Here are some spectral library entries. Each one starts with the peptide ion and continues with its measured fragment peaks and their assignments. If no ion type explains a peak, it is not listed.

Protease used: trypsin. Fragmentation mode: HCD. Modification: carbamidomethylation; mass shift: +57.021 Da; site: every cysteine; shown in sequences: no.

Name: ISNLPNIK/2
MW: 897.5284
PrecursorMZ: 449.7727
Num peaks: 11
129.102 999 y1-H2O
130.086 361 y1-NH3
147.113 466 y1
173.130 164 a2
201.124 125 b2
260.198 135 y2
374.241 70 y3
471.294 445 y4
584.383 80 y5
698.420 156 y6
785.454 401 y7
Match probability: 99%